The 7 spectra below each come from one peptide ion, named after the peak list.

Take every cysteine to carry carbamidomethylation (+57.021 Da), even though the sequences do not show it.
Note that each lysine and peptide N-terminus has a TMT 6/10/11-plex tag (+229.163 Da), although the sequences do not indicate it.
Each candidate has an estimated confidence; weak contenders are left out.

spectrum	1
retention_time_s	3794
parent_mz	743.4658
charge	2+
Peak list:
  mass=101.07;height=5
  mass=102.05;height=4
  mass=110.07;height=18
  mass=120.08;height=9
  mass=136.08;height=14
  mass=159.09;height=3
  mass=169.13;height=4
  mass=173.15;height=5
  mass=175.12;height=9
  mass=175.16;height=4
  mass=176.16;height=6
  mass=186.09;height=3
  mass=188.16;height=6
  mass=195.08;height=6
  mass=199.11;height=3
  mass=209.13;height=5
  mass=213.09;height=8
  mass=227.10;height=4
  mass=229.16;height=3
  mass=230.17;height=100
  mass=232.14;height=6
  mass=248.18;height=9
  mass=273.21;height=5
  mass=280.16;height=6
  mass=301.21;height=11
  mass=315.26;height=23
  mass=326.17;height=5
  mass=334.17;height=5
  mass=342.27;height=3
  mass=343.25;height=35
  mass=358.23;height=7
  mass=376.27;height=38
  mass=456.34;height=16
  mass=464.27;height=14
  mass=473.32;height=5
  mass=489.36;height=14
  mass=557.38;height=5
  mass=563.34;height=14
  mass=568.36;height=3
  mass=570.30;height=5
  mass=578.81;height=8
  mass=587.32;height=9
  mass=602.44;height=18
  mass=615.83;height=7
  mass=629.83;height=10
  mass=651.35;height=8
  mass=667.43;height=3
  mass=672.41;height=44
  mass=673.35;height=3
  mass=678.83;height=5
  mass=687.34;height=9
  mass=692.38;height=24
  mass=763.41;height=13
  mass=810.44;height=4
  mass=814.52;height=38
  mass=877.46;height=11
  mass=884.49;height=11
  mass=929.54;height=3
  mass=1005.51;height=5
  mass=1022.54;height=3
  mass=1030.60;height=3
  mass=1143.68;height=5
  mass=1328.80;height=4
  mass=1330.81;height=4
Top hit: IITDPDILK
Assignment confidence: 99%
Explained intensity: 53%; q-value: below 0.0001; Organism: Mus musculus
Annotation: whole tag (230.17); a1 (315.26); int(PDI) (326.17); b1 (343.25); y1 (376.27); b2 (456.34); y2 (489.36); b3 (557.38); y8-H2O^2 (563.34); y3 (602.44); b4 (672.41); y5 (814.52); b6 (884.49); y6 (929.54); y7 (1030.60); y8 (1143.68)

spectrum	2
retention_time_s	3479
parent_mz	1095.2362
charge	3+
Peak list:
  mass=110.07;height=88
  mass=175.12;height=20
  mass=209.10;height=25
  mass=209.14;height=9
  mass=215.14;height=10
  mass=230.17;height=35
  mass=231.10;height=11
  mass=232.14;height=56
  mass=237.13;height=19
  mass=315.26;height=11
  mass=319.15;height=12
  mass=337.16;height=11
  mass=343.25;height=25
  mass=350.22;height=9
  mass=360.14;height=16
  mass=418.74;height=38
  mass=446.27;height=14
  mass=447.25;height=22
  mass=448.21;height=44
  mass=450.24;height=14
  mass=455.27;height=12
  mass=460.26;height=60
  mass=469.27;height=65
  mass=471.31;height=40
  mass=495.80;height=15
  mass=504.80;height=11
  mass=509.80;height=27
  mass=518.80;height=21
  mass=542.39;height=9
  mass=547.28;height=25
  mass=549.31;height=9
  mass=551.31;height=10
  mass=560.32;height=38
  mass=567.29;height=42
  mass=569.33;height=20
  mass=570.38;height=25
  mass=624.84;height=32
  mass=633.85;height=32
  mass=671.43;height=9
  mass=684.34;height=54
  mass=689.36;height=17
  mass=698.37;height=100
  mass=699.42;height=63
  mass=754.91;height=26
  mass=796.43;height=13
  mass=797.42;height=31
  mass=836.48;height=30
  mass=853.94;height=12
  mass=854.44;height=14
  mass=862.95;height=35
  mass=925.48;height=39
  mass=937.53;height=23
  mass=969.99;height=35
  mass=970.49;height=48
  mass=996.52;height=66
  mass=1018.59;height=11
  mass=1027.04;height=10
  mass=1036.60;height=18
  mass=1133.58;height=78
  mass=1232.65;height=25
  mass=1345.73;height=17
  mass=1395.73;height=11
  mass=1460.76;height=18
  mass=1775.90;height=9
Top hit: LQVEHTVTEEITDVDLVHAQIHVSEGR
Assignment confidence: 99%
Explained intensity: 94%; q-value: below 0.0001
Annotation: imm H (110.07); y1 (175.12); int(HA) (209.10); int(VH-CO) (209.14); int(IT) (215.14); whole tag (230.17); int(TE) (231.10); y2 (232.14); int(VH) (237.13); a1 (315.26); int(HAQ) (337.16); b1 (343.25); int(LVH) (350.22); int(TEE) (360.14); b5^2 (418.74); y4 (448.21); int(HAQI) (450.24); b6-H2O^2 (460.26); b6^2 (469.27); b2 (471.31); b7-H2O^2 (509.80); b7^2 (518.80); a3 (542.39); y5 (547.28); b8-H2O^2 (560.32); y10^2 (567.29); b8^2 (569.33); b3 (570.38); b9-H2O^2 (624.84); b9^2 (633.85); a4 (671.43); y6 (684.34); b10-H2O^2 (689.36); b10^2 (698.37); b4 (699.42); b11^2 (754.91); b12-H2O^2 (796.43); y7 (797.42); b5 (836.48); b13-H2O^2 (853.94); b13-NH3^2 (854.44); b13^2 (862.95); y8 (925.48); b6 (937.53); b15^2 (969.99); b15^2 isotope (970.49); y9 (996.52); b7-H2O (1018.59); b7 (1036.60); y10 (1133.58); y11 (1232.65); y12 (1345.73); b10 (1395.73); y13 (1460.76); y16 (1775.90)

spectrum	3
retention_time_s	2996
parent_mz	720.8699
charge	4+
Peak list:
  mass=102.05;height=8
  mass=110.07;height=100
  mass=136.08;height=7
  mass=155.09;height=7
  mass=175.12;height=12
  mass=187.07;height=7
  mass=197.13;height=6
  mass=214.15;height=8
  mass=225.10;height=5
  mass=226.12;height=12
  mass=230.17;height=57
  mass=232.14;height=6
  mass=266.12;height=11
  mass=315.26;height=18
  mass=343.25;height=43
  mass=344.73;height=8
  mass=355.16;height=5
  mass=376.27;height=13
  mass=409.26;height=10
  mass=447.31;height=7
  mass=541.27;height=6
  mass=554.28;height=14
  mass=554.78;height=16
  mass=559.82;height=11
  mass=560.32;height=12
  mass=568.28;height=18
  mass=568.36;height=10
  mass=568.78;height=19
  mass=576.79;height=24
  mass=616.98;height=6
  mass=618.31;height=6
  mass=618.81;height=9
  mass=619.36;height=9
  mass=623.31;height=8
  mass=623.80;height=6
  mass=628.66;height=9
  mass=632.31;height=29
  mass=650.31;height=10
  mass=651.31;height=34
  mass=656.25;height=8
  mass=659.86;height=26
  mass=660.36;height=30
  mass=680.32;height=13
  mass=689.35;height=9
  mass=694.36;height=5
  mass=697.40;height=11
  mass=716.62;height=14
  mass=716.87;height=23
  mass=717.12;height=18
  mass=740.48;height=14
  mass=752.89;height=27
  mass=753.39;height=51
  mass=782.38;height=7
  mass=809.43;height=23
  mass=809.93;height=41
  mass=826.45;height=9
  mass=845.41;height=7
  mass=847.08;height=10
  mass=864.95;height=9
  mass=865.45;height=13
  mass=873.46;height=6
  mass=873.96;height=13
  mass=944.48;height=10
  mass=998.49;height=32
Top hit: LPQEEGDHQIADAETAEEVKGR
Assignment confidence: 99%
Explained intensity: 66%; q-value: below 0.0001; Organism: Mus musculus
Annotation: imm E (102.05); imm H (110.07); y1 (175.12); int(EG) (187.07); int(PQ) (226.12); whole tag (230.17); y2 (232.14); int(HQ) (266.12); a1 (315.26); b1 (343.25); y4^2 (344.73); int(PQE) (355.16); y5^2 (409.26); y8^2 (559.82); y8^2 isotope (560.32); b8^2 (568.28); b3 (568.36); b8^2 isotope (568.78); b9^2 (632.31); int(PQEEGD) (656.25); y10^2 (659.86); y10^2 isotope (660.36); b4 (697.40); prec-NH3^4 (716.62); prec-NH3^4 isotope (716.87); prec-NH3^4 2nd isotope (717.12); y12^2 (752.89); y13^2 (809.43); y13^2 isotope (809.93); b5 (826.45); y14-NH3^2 (864.95); b6-H2O (865.45); y14^2 (873.46); b7 (998.49)

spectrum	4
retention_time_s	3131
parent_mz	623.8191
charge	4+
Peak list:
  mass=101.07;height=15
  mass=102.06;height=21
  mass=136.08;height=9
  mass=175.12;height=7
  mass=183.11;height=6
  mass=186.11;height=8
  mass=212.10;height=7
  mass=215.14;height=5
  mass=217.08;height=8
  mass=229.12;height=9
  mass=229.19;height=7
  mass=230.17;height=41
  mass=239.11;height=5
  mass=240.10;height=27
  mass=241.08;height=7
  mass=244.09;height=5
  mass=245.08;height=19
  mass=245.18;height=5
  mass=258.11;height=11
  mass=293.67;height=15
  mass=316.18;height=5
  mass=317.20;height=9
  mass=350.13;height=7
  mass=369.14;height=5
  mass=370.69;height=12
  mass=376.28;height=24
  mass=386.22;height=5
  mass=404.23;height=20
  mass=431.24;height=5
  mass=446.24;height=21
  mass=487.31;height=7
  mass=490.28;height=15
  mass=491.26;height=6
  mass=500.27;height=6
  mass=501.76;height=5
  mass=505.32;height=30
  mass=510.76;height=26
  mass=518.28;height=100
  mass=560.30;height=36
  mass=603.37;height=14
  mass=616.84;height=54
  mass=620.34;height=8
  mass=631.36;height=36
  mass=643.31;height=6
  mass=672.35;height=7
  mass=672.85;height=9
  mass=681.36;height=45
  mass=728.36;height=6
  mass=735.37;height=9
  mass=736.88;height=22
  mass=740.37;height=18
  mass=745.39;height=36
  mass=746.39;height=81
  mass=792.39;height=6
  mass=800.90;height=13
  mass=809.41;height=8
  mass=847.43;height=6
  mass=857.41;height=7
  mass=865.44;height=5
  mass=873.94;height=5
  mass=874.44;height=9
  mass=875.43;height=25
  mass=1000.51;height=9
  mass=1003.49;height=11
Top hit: SSNLDEQQELVERDDEK
Assignment confidence: 99%
Explained intensity: 82%; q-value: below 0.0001
Annotation: imm Q (101.07); imm E (102.06); int(DE-CO) (217.08); int(LD) (229.12); whole tag (230.17); int(EQ-H2O) (240.10); int(DE) (245.08); int(EQ) (258.11); b1 (317.20); y1 (376.28); b2-H2O (386.22); b2 (404.23); y5^2 (446.24); y2-H2O (487.31); a3 (490.28); b3-H2O (500.27); y6-H2O^2 (501.76); y2 (505.32); y6^2 (510.76); b3 (518.28); y7^2 (560.30); a4 (603.37); y8^2 (616.84); y3 (620.34); b4 (631.36); y9-H2O^2 (672.35); y9-H2O^2 isotope (672.85); y9^2 (681.36); y4 (735.37); y10-NH3^2 (736.88); y10^2 (745.39); b5 (746.39); y11-NH3^2 (800.90); y11^2 (809.41); a6 (847.43); y12^2 (873.94); y5-NH3 (874.44); b6 (875.43); b7 (1003.49)

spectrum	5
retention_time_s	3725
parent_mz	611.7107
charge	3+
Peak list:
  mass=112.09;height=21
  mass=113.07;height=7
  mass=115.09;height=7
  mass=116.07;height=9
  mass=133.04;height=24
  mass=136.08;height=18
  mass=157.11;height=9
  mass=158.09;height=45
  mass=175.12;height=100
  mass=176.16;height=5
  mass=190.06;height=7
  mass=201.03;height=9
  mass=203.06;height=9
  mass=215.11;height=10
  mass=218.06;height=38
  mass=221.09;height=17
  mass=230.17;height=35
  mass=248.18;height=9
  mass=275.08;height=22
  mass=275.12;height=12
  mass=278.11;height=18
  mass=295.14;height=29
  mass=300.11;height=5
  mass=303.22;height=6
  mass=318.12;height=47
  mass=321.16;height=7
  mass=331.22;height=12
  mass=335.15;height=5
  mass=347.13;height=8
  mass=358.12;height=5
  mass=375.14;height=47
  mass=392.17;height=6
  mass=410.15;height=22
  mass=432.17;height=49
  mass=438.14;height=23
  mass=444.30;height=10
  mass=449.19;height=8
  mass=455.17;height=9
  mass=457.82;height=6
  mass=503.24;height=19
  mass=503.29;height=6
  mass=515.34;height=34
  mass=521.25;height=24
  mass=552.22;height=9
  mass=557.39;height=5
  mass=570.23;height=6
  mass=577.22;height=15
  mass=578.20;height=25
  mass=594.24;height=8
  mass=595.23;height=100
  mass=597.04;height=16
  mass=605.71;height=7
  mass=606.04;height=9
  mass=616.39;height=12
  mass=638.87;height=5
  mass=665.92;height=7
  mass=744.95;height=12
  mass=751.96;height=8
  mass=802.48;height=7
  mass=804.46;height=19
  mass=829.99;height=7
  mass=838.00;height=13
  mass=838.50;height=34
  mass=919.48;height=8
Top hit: TLLKDTTVTGLGR
Assignment confidence: 99%
Explained intensity: 34%; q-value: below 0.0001; Organism: Mus musculus
Annotation: imm R-NH3 (112.09); y1-H2O (157.11); y1-NH3 (158.09); y1 (175.12); y2-NH3 (215.11); whole tag (230.17); a1 (303.22); b1 (331.22); b2 (444.30); b4^2 (457.82); y5 (503.29); b5^2 (515.34); b3 (557.39); prec-H2O^3 (605.71); prec-NH3^3 (606.04); b7^2 (616.39); y10^2 (638.87); b8^2 (665.92); b10^2 (744.95); y12^2 (751.96); y8 (804.46); y9 (919.48)

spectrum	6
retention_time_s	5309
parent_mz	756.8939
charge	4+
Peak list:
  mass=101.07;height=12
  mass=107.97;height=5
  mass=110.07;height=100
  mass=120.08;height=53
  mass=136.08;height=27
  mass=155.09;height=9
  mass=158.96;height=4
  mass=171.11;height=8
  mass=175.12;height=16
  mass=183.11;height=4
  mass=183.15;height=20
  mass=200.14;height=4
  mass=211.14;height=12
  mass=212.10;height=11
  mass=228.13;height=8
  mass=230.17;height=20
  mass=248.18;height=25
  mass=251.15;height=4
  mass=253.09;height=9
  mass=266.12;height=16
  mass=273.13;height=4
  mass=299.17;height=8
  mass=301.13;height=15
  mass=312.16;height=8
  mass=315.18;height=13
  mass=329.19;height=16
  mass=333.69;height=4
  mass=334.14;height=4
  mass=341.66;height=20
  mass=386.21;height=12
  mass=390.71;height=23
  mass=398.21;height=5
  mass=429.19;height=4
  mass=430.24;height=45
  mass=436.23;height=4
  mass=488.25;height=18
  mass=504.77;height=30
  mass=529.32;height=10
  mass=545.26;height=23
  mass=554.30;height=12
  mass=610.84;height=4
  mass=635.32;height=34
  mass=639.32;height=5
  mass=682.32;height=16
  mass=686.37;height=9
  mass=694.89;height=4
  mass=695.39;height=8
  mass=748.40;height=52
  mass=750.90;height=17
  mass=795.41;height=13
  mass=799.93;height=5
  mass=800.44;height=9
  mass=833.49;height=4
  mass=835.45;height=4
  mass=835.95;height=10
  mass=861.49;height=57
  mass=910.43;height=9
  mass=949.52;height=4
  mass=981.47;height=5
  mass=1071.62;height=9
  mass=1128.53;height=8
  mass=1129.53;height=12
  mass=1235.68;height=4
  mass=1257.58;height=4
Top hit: EEFLIPIYHQVAVQFADLHDTPGR
Assignment confidence: 99%
Explained intensity: 76%; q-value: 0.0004; Organism: Mus musculus
Annotation: imm Q (101.07); imm H (110.07); imm F (120.08); imm Y (136.08); int(VA) (171.11); y1 (175.12); int(IP-CO) (183.15); int(QV-CO) (200.14); int(IP) (211.14); int(QV) (228.13); whole tag (230.17); int(LH) (251.15); int(HD) (253.09); int(HQ) (266.12); y5^2 (273.13); int(QVA) (299.17); int(YH) (301.13); y3-NH3 (312.16); y3 (329.19); int(FAD) (334.14); y6^2 (341.66); y7^2 (398.21); int(YHQ) (429.19); y4 (430.24); int(HQVA) (436.23); b2 (488.25); y5 (545.26); b3 (635.32); int(PIYHQ) (639.32); y6 (682.32); b9^2 (686.37); b4 (748.40); y7 (795.41); b11^2 (799.93); b11^2 isotope (800.44); a5 (833.49); b12^2 (835.45); b5 (861.49); y8 (910.43); y9 (981.47); b7 (1071.62); y10 (1128.53)

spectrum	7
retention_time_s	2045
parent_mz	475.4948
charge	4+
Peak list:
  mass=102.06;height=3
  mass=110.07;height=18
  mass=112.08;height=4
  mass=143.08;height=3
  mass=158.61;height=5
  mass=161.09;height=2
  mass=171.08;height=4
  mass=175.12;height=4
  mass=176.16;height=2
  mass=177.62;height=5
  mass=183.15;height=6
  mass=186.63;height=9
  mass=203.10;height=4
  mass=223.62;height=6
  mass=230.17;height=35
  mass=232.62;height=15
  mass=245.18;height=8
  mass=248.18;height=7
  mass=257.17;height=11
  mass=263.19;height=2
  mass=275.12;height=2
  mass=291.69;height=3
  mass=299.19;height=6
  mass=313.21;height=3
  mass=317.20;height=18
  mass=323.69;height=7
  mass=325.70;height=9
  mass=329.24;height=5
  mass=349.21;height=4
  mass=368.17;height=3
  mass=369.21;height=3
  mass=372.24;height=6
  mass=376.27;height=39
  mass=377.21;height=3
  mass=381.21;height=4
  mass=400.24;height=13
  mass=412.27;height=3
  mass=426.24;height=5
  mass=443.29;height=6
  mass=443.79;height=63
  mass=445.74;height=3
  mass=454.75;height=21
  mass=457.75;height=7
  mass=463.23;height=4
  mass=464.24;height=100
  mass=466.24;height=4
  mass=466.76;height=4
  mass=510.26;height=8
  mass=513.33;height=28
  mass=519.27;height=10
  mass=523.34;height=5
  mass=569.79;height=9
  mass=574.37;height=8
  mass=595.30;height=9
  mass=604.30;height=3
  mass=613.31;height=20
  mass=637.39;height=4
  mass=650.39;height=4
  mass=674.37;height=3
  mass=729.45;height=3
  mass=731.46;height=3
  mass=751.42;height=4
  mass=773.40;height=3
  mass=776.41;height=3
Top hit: SM[Oxidation]PLSTEGGGSHHK
Assignment confidence: 90%
Explained intensity: 58%; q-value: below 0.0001; Organism: Mus musculus
Annotation: imm E (102.06); imm H (110.07); whole tag (230.17); y2^2 (257.17); int(HH) (275.12); b1 (317.20); y3^2 (325.70); y4^2 (369.21); y1 (376.27); b2-CH4SO (400.24); y6^2 (426.24); y7-H2O^2 (445.74); y7^2 (454.75); b2 (464.24); y8-H2O^2 (510.26); y2 (513.33); y8^2 (519.27); y9^2 (569.79); y10-H2O^2 (604.30); y10^2 (613.31); y3 (650.39); b4 (674.37)

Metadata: Source organism: Mus musculus. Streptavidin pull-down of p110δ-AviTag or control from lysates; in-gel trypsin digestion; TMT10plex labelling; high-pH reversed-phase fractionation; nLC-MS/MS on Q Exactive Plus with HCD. Experimental condition: material: CD4+ T cell blasts; extract: streptavidin affinity purification; mixed: p110δ-AviTag vs control pull-down, unstimulated vs TCR-stimulated. Cleavage enzyme: trypsin. Tandem mass spectra were obtained on Q Exactive Plus by means of HCD fragmentation.